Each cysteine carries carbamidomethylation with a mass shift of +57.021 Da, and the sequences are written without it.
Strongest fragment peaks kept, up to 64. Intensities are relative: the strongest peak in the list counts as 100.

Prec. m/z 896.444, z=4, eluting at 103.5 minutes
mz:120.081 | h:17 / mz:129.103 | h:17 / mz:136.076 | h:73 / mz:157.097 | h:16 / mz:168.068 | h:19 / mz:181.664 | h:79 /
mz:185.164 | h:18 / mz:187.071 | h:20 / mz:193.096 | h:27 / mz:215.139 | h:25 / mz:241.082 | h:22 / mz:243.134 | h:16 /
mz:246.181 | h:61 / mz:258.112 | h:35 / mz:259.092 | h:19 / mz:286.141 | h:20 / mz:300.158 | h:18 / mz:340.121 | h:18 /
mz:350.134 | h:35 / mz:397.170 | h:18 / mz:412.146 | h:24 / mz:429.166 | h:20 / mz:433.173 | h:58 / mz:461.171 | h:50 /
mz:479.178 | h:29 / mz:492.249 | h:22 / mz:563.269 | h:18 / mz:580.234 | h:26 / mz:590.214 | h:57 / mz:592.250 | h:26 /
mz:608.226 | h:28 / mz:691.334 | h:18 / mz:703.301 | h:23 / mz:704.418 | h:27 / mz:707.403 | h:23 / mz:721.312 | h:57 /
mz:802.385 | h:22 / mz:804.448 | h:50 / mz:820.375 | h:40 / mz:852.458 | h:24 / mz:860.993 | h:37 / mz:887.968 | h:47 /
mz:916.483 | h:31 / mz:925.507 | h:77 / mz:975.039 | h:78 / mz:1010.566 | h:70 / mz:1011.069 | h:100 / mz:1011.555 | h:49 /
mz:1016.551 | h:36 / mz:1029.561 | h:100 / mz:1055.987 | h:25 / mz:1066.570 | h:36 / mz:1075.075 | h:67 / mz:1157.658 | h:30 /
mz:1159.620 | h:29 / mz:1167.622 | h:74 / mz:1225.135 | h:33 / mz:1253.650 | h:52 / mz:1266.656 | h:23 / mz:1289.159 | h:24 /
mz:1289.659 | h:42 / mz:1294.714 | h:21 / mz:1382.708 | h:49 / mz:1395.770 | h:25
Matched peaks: [(246.18, "y2"), (492.25, "y4"), (1029.56, "y9"), (1157.66, "y10"), (1294.71, "y11"), (704.42, "y12^2+"), (804.45, "y14^2+"), (860.99, "y15^2+"), (925.51, "y16^2+"), (975.04, "y17^2+"), (1010.57, "y18^2+"), (1075.08, "y19^2+"), (1167.62, "y21^2+"), (1225.14, "y22^2+"), (1253.65, "y23^2+"), (1289.16, "y24^2+"), (259.09, "b2"), (479.18, "b4"), (608.23, "b5"), (721.31, "b6"), (820.38, "b7"), (129.10, "y1-H2O"), (1011.56, "y9-H2O"), (852.46, "y15-NH3^2+"), (1066.57, "y19-NH3^2+"), (241.08, "b2-H2O"), (461.17, "b4-H2O"), (590.21, "b5-H2O"), (703.30, "b6-H2O"), (157.10, "int(VG)"), (187.07, "int(EG)"), (215.14, "int(EI-CO)"), (243.13, "int(EI)"), (286.14, "int(VGE)"), (300.16, "int(EAV)"), (350.13, "int(EGY)"), (136.08, "Imm-Y"), (1011.07, "y18^2+ 13C"), (1289.66, "y24^2+ 13C")]
Ranked matches:
- EEGYEIVGEAGDGQEAVELAELHKPDLVIMDVK (firm)
Molecular formula: C156H248N38O56S; Theoretical neutral mass: 3581.7447 Da; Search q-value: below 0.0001; From protein: Transcriptional regulatory protein PdtaR (pdtaR, P9WGM3); Location: 35-67; Organism: Mycobacterium tuberculosis; Measured neutral mass: 3581.747 Da

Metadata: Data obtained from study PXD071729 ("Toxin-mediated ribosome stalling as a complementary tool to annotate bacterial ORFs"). This sample is of Mycobacterium tuberculosis H37Rv origin. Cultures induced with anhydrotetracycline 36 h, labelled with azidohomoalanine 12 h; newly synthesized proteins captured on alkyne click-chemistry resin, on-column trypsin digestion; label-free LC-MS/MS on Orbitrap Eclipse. Digestion enzyme: trypsin. Spectra were acquired on Orbitrap Eclipse.